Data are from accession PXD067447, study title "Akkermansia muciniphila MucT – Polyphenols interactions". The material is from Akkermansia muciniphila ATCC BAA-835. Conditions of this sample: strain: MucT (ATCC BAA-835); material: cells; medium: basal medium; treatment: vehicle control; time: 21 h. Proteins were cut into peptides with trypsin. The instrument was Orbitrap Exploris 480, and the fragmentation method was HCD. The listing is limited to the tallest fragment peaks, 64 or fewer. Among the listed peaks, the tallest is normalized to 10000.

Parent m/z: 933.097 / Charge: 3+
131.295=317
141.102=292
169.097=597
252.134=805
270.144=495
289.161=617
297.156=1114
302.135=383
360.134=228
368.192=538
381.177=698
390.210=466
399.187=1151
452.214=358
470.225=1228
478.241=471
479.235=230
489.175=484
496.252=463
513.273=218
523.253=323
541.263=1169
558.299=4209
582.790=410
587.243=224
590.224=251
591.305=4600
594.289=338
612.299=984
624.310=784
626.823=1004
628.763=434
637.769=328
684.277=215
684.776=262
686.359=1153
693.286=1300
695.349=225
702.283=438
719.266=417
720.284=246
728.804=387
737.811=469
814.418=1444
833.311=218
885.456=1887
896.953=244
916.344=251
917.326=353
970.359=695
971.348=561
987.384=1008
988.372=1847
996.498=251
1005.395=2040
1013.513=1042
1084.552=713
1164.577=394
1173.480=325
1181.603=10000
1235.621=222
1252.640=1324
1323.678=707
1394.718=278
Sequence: MNNETENTAPATEAAAPAQAQQPATGGR (0.99)
Calculated mass: 2796.2733 Da; Matched intensity: 83%; Bonds covered: 19 of 27; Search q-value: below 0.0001; Source protein: Small ribosomal subunit protein uS5 (rpsE, A0A2N8I790); Protein positions: 1-28; Organism: Akkermansia muciniphila; Residues the ladder does not order: M1-N3, T8-A9, P10-A11, T12-E13, P23-A24, G26-R28
Matched peaks: {"289.161": "y3", "390.210": "y4", "558.299": "y6", "686.359": "y7", "814.418": "y8", "885.456": "y9", "1013.513": "y10", "1084.552": "y11", "1181.603": "y12", "591.305": "y12++", "1252.640": "y13", "626.823": "y13++", "1323.678": "y14", "1394.718": "y15", "896.953": "y19++", "360.134": "b3", "489.175": "b4", "590.224": "b5", "719.266": "b6", "833.311": "b7", "1005.395": "b9", "1173.480": "b11", "1164.577": "y12-NH3", "582.790": "y12-NH3++", "1235.621": "y13-NH3", "916.344": "b8-H2O", "917.326": "b8-NH3", "987.384": "b9-H2O", "988.372": "b9-NH3", "141.102": "int(AP-CO)", "169.097": "int(AP)", "252.134": "int(TAP-H2O)", "270.144": "int(TAP)", "297.156": "int(PAQ)", "302.135": "int(ATE)", "368.192": "int(APAQ)", "399.187": "int(PATE)", "470.225": "int(PATEA)", "496.252": "int(PAQAQ)", "541.263": "int(PATEAA)", "624.310": "int(PAQAQQ)"}